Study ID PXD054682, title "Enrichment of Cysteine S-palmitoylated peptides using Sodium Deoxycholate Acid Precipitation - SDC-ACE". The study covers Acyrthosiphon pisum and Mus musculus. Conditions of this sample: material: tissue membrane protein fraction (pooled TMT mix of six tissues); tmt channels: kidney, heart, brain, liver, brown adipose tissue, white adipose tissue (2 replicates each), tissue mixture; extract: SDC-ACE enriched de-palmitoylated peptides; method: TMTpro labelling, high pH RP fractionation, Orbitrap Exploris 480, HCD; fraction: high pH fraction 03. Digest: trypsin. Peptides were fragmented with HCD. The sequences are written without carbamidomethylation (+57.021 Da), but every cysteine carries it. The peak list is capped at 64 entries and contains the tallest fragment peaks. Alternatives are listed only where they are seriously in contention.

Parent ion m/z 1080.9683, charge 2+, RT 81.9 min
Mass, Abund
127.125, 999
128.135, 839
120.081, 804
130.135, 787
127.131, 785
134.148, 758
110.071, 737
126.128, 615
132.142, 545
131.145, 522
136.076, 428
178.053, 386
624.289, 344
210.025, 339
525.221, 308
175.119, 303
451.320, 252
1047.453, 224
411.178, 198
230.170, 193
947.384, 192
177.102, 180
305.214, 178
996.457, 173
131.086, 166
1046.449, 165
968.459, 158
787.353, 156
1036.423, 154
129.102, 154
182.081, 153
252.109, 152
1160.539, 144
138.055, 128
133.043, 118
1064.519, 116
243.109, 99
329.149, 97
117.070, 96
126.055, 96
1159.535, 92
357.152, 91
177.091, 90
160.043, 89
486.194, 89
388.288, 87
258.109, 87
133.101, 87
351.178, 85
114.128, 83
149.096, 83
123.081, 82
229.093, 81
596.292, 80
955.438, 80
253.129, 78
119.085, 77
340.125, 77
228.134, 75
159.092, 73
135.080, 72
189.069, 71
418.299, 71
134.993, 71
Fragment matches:
- y(1)+, 182.081
- y(2)+, 329.149
- b(3)+, 411.178
- b(4)+, 525.221
- b(5)+, 624.289
- b(6)+, 787.353
- b(7)+, 947.384
- b(8)+, 1046.449
- b(9)+, 1159.535
- a(5)+, 596.292
- int(HNV), 351.178
- int(NNQ), 357.152
- int(NNQE), 486.194
- immonium H, 110.071
- immonium F, 120.081
- immonium C(cam), 133.043
- immonium Y, 136.076
- immonium W, 159.092
First choice: SWHNVYCVINNQEMGFY, 0.98
Theoretical neutral mass: 2159.9193 Da | Error: +1.3 ppm | Explained intensity: 28% | Protein's organism: Mus musculus | Neutral mass: 2159.922 Da